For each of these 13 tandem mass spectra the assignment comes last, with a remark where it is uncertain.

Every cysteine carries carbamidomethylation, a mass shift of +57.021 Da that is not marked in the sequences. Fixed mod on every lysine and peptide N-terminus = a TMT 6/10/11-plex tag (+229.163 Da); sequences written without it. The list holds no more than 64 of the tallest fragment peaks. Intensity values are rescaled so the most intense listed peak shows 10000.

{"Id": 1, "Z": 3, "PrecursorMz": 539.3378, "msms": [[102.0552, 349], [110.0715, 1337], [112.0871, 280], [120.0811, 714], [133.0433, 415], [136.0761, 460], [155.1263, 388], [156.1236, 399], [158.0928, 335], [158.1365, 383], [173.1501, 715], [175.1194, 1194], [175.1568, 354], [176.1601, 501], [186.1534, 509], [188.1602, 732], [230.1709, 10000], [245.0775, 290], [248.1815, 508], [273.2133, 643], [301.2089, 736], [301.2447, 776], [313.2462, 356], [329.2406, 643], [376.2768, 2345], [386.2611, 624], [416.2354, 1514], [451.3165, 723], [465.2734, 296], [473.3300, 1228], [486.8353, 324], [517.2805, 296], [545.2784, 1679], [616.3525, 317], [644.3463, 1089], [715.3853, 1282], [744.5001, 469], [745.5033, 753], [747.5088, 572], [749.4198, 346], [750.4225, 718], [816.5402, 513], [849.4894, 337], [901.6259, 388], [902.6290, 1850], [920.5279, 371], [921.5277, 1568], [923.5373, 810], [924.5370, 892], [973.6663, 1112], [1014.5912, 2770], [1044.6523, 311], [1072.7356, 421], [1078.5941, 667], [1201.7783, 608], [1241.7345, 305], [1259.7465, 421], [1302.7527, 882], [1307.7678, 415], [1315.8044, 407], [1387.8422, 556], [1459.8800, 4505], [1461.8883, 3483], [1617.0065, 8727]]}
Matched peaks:
  102.0552 E immonium
  230.1709 tag ion
  273.2133 a1
  301.2089 b1
  376.2768 y1
  416.2354 b2
  451.3165 y4 2+
  486.8353 y5 2+
  517.2805 a3
  545.2784 b3
  616.3525 a4
  644.3463 b4
  715.3853 b5
  901.6259 y4
  1315.8044 y8
Possible peptides: {"ADEVAPAKK": "99%"}
Organism: Homo sapiens
Measured neutral mass: 1614.992 Da

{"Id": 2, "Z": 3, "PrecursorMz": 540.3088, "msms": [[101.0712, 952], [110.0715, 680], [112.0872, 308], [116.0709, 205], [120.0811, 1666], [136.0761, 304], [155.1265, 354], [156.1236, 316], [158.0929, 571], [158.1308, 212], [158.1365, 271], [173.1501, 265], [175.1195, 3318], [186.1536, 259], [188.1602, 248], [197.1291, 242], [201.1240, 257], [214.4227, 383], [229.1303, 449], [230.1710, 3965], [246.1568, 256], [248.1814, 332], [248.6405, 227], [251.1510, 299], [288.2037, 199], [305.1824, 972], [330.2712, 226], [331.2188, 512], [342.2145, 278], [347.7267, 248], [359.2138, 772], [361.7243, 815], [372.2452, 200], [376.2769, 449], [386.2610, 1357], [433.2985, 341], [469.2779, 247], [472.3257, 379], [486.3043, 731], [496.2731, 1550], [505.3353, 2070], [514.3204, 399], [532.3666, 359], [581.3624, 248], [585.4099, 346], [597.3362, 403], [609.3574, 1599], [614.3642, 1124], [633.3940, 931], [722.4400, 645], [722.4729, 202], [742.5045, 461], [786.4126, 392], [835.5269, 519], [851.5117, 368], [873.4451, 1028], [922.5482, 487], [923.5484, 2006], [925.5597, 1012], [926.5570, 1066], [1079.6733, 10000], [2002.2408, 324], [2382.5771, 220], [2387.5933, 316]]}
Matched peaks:
  101.0712 Q immonium
  110.0715 H immonium
  112.0872 R-NH3 immonium
  158.0929 y1-NH3
  175.1195 y1
  230.1710 tag ion
  248.6405 b2 2+
  305.1824 b3 2+
  331.2188 a1
  359.2138 b1
  496.2731 b2
  581.3624 a3
  609.3574 b3
Possible peptides: {"EHIEIIAPSPQR": "65%", "EHIIEIAPSPQR": "15%"}
Measured neutral mass: 1617.905 Da

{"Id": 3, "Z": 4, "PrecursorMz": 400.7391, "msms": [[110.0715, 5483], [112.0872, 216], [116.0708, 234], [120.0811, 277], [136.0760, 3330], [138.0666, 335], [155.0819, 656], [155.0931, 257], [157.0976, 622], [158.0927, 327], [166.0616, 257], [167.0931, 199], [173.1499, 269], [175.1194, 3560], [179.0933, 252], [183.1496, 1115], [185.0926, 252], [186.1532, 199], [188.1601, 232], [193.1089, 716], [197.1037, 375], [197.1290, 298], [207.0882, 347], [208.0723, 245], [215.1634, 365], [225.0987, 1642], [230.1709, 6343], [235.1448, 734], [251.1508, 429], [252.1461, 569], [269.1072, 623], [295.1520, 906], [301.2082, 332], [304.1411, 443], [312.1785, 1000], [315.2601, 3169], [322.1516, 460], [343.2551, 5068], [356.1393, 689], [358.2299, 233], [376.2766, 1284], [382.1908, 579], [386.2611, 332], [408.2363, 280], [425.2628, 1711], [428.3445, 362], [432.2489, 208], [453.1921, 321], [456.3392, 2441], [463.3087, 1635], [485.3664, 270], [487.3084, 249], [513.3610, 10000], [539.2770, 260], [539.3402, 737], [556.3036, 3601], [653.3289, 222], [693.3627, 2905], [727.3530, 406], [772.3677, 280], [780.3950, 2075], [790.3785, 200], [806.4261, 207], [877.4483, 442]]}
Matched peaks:
  110.0715 H immonium
  112.0872 R-NH3 immonium
  155.0819 int. GP
  157.0976 int. PS-CO
  158.0927 y1-NH3
  175.1194 y1
  185.0926 int. PS
  197.1037 int. SH-CO
  207.0882 int. SH-H2O
  225.0987 int. SH
  230.1709 tag ion
  251.1508 int. IH
  269.1072 int. HM
  295.1520 y2-NH3
  304.1411 int. PSH-H2O
  312.1785 y2
  315.2601 a1
  322.1516 int. PSH
  343.2551 b1
  356.1393 int. SHM
  382.1908 y6-NH3 2+
  408.2363 y3-NH3
  425.2628 y3
  428.3445 a2
  453.1921 int. PSHM
  456.3392 b2
  485.3664 a3
  513.3610 b3
  539.2770 y4-NH3
  556.3036 y4
  693.3627 y5
  780.3950 y6
  877.4483 y7
Possible peptides: {"ILGPIPSHMIHR": "99%"}
Organism: Homo sapiens
Measured neutral mass: 1598.927 Da

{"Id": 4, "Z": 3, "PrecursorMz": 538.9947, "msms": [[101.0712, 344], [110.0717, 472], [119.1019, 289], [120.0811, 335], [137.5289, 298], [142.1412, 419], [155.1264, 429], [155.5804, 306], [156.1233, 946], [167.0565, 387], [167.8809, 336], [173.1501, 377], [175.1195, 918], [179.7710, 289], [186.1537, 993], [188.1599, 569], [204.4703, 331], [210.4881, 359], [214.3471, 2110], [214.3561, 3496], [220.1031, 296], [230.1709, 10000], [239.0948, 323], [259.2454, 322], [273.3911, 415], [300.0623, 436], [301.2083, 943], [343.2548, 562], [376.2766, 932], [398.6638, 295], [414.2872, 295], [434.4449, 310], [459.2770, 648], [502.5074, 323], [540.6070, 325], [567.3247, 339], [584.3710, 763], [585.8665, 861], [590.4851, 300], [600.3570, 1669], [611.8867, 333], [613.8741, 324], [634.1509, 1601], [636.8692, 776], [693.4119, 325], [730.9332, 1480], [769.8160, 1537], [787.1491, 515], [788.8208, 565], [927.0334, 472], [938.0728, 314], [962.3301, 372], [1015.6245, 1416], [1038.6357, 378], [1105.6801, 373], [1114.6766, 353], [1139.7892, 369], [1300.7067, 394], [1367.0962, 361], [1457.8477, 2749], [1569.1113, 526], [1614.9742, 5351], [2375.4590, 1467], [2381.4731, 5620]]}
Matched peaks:
  101.0712 Q immonium
  175.1195 y1
  230.1709 tag ion
  343.2548 b1
  585.8665 b8 2+
  600.3570 b4
  636.8692 y11 2+
  1015.6245 y8
  1614.9742 p
Possible peptides: {"LAADVGKGAAQR": "90%"}
Organism: Homo sapiens
Measured neutral mass: 1613.962 Da

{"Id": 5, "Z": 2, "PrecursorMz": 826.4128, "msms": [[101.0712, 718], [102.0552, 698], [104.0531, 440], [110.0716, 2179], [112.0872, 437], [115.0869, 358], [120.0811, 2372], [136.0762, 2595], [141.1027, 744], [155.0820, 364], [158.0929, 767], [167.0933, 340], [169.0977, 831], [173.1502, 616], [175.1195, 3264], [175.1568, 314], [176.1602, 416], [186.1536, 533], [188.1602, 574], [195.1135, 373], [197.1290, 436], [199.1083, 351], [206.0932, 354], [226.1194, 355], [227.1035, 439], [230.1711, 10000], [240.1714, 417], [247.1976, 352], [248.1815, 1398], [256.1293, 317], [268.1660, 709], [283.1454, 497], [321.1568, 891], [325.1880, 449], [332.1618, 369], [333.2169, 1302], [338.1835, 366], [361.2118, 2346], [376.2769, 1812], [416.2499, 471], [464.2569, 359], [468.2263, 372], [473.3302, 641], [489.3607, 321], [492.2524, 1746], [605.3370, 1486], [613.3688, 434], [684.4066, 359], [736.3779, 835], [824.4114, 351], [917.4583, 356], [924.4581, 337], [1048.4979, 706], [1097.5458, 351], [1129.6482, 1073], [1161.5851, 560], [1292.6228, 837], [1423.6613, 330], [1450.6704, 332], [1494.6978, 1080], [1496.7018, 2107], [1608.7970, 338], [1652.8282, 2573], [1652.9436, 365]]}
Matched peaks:
  104.0531 M immonium
  112.0872 R-NH3 immonium
  120.0811 F immonium
  136.0762 Y immonium
  158.0929 y1-NH3
  175.1195 y1
  230.1711 tag ion
  321.1568 y2-NH3
  333.2169 a1
  338.1835 y2
  361.2118 b1
  464.2569 a2
  468.2263 y3-NH3
  492.2524 b2
  605.3370 b3
  736.3779 b4
  924.4581 b6
Possible peptides: {"MMLMSTATAFYR": "99%"}
Organism: Homo sapiens
Measured neutral mass: 1650.811 Da

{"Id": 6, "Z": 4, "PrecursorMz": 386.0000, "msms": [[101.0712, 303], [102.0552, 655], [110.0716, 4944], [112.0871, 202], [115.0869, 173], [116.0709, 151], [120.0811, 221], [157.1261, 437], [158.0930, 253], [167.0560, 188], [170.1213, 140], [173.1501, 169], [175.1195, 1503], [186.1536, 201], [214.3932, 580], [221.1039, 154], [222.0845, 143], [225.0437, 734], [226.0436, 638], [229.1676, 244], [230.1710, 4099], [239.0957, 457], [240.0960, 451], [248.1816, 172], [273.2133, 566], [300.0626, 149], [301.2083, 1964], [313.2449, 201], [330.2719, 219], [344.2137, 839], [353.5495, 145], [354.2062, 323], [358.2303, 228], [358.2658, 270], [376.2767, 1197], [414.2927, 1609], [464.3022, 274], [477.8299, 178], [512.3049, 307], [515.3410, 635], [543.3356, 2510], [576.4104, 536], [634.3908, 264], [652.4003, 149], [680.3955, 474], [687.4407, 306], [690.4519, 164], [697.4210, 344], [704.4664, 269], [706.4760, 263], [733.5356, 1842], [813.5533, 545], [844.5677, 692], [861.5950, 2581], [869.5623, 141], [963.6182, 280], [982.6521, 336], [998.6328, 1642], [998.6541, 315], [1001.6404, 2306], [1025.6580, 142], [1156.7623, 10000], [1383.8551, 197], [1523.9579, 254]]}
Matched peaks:
  101.0712 Q immonium
  102.0552 E immonium
  110.0716 H immonium
  230.1710 tag ion
  273.2133 a1
  301.2083 b1
  358.2658 y1-H2O
  376.2767 y1
  414.2927 b2
  515.3410 a3
  543.3356 b3
  652.4003 a4
  680.3955 b4
  733.5356 y2
  844.5677 y3-NH3
  861.5950 y3
  998.6541 y4
Possible peptides: {"ALEHQKK": "99%"}
Organism: Homo sapiens
Measured neutral mass: 1539.971 Da

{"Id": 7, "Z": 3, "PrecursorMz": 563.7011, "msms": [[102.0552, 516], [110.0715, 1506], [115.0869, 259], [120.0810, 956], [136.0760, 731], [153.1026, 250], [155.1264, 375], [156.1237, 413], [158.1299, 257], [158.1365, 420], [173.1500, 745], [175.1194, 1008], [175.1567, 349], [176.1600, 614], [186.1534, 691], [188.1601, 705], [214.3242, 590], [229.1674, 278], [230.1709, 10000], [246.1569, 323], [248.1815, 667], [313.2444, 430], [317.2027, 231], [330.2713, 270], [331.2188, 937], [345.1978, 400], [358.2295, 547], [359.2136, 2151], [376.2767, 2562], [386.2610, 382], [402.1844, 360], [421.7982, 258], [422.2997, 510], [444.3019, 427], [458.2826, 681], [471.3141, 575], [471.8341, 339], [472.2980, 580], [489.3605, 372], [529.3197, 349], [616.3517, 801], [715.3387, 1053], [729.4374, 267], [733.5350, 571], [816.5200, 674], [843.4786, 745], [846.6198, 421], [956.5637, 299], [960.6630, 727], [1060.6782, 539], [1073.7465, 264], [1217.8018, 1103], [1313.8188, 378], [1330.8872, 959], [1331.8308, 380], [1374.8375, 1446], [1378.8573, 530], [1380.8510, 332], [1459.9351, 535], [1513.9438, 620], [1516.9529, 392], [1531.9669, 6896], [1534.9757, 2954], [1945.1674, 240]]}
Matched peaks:
  102.0552 E immonium
  230.1709 tag ion
  331.2188 a1
  359.2136 b1
  376.2767 y1
  444.3019 a2
  472.2980 b2
  529.3197 b3
  616.3517 b4
  729.4374 b5
  733.5350 y2
  843.4786 b6
  846.6198 y3
  956.5637 b7
  960.6630 y4
  1073.7465 y5
  1217.8018 y7
  1313.8188 b8
  1330.8872 y8
Possible peptides: {"EIGSINLKK": "99%"}
Organism: Homo sapiens
Measured neutral mass: 1688.081 Da

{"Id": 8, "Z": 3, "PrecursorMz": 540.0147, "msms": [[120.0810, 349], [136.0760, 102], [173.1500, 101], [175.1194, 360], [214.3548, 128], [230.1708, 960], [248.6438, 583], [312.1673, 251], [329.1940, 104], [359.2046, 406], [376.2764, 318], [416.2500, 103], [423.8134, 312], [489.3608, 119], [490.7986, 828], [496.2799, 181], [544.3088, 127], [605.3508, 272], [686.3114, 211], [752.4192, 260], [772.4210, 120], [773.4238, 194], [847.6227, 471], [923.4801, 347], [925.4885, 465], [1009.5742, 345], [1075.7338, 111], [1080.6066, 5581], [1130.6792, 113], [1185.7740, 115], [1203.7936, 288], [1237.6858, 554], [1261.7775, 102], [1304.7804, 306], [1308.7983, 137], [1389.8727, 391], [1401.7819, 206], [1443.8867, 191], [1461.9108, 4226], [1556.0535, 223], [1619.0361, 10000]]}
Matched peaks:
  230.1708 tag ion
  376.2764 y1
  416.2500 b1
  423.8134 y3 2+
  489.3608 y2
  544.3088 b2
  772.4210 b4
Possible peptides: {"WQLDKIK": "90%"}
Organism: Homo sapiens
Measured neutral mass: 1617.022 Da

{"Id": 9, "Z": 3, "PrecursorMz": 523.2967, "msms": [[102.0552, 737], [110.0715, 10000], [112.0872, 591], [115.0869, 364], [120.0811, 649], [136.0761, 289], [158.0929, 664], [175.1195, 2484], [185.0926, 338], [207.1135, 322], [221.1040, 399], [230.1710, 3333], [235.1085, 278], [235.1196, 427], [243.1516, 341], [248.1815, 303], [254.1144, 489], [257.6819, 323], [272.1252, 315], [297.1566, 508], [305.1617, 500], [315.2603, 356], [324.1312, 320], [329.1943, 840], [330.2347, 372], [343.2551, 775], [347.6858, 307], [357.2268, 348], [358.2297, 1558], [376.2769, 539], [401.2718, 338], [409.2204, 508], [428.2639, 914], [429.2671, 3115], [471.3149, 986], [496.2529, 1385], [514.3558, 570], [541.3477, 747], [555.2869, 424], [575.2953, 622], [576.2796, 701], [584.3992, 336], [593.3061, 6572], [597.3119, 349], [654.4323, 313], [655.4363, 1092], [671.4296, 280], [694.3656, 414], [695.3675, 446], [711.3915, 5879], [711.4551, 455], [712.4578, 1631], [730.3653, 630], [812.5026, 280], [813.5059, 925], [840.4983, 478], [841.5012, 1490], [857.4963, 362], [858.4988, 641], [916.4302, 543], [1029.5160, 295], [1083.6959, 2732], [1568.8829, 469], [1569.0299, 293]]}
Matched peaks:
  102.0552 E immonium
  112.0872 R-NH3 immonium
  158.0929 y1-NH3
  175.1195 y1
  230.1710 tag ion
  243.1516 y4 2+
  315.2603 a1
  329.1943 y3
  343.2551 b1
  347.6858 y6-NH3 2+
  471.3149 b2
  584.3992 b3
  597.3119 y5-NH3
  671.4296 b4
  694.3656 y6-NH3
  711.3915 y6
  857.4963 b6
Possible peptides: {"LQLSADPERPGR": "99%"}
Organism: Homo sapiens
Measured neutral mass: 1566.868 Da

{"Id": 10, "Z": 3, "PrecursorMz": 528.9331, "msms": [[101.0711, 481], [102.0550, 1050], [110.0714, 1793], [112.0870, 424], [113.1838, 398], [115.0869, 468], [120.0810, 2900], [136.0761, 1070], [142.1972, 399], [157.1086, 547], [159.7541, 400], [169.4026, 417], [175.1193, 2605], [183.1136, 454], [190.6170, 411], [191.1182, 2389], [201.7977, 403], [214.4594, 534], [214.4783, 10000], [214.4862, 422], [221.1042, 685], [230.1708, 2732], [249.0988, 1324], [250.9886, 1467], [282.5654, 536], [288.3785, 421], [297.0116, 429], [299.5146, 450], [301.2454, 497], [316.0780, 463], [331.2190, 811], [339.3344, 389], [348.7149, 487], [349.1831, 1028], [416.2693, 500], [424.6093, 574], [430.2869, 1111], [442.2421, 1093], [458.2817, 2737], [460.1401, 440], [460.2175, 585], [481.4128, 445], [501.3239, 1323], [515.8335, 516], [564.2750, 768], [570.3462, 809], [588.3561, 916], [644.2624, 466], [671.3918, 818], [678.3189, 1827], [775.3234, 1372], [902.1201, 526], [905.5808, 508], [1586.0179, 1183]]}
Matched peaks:
  101.0711 Q immonium
  112.0870 R-NH3 immonium
  157.1086 y1-H2O
  175.1193 y1
  230.1708 tag ion
  331.2190 b1
  349.1831 y3
  430.2869 b2
  460.2175 y4-NH3
  501.3239 b3
  564.2750 y5
  570.3462 b4-H2O
  588.3561 b4
  671.3918 b5-H2O
  678.3189 y6
Possible peptides: {"TVASTAM[+15.9949]NSQSSR": "99%"}
Measured neutral mass: 1583.777 Da

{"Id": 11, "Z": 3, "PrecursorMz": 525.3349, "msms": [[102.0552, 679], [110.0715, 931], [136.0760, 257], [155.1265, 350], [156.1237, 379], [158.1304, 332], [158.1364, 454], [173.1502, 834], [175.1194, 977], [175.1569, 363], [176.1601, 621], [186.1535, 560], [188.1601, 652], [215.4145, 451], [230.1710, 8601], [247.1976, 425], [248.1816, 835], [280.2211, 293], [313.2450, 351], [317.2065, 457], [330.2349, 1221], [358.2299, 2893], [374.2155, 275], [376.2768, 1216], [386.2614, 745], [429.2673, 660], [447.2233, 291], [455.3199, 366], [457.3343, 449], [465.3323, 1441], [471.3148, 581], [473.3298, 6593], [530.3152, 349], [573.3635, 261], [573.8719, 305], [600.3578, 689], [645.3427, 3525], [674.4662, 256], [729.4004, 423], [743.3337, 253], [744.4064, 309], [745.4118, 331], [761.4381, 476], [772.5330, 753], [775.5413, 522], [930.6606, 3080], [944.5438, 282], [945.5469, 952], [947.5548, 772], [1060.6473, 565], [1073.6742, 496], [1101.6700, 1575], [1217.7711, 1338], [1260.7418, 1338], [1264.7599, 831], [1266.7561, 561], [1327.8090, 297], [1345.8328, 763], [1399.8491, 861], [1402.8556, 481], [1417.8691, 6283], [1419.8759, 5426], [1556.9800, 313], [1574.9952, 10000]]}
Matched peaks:
  230.1710 tag ion
  330.2349 a1
  358.2299 b1
  376.2768 y1
  429.2673 b2
  455.3199 y2-H2O
  465.3323 y4 2+
  473.3298 y2
  530.3152 b3
  645.3427 b4
  744.4064 b5
  1073.6742 a6
  1101.6700 b6
Possible peptides: {"QATDVKPK": "99%"}
Organism: Homo sapiens
Measured neutral mass: 1572.983 Da

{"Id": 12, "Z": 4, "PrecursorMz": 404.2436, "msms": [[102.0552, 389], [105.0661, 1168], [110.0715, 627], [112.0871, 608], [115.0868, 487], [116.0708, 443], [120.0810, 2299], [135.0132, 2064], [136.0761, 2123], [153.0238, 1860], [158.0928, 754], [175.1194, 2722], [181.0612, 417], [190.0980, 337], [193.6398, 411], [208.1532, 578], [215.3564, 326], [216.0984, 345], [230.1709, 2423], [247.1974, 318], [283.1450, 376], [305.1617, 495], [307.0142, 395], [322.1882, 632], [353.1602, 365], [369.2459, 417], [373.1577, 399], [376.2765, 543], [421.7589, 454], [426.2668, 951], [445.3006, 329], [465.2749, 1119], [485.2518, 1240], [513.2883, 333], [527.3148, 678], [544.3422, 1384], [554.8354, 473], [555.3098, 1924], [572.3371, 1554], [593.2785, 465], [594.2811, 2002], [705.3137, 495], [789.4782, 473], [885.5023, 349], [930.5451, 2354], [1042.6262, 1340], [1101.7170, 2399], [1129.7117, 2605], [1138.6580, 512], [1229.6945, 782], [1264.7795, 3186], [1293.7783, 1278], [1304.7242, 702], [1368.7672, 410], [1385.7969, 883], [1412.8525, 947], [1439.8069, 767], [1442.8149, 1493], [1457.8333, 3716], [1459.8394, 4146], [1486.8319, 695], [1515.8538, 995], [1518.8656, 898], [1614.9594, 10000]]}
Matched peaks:
  102.0552 E immonium
  112.0871 R-NH3 immonium
  120.0810 F immonium
  136.0761 Y immonium
  158.0928 y1-NH3
  175.1194 y1
  193.6398 b1 2+
  230.1709 tag ion
  305.1617 y2-NH3
  322.1882 y2
  421.7589 y4 2+
  426.2668 b2-NH3
  465.2749 y5 2+
  485.2518 y3
  544.3422 a3
  555.3098 b3-NH3
  572.3371 b3
  1042.6262 y6
  1101.7170 a6
  1129.7117 b6
Possible peptides: {"RGELSKYFR": "99%"}
Organism: Homo sapiens
Measured neutral mass: 1612.945 Da

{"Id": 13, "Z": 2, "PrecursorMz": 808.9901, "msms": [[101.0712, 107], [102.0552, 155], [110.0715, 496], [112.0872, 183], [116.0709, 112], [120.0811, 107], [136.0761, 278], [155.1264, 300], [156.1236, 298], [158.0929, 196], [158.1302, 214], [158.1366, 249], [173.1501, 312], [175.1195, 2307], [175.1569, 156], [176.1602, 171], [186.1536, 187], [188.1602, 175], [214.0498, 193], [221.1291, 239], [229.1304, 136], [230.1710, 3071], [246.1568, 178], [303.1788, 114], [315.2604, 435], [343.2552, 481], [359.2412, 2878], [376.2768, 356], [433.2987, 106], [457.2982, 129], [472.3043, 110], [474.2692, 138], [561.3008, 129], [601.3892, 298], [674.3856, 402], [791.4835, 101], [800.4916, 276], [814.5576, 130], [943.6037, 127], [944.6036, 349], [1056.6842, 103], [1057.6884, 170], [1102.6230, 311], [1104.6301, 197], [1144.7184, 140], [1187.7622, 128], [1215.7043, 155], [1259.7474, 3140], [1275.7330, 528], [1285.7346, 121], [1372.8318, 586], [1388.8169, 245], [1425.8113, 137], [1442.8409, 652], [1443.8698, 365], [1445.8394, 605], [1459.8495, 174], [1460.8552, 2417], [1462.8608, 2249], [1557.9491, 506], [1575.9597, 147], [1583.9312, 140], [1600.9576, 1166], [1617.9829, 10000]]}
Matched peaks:
  102.0552 E immonium
  112.0872 R-NH3 immonium
  158.0929 y1-NH3
  175.1195 y1
  229.1304 y2-NH3
  230.1710 tag ion
  246.1568 y2
  315.2604 a1
  343.2552 b1
  359.2412 y3
  457.2982 b2
  474.2692 y4
  561.3008 y5
  674.3856 y6
  814.5576 b3
  943.6037 b4
  1056.6842 b5
Possible peptides: {"INKELSDLAR": "99%"}
Organism: Homo sapiens
Measured neutral mass: 1615.966 Da

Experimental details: This sample is of Homo sapiens origin. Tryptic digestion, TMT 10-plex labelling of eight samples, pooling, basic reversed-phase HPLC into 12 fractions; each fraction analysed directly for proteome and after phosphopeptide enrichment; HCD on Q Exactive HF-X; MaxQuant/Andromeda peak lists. Enzyme used for proteolysis: trypsin. Instrument = Q Exactive HF-X. Processing: isotope clusters collapsed and converted to charge 1; other peaks left as measured.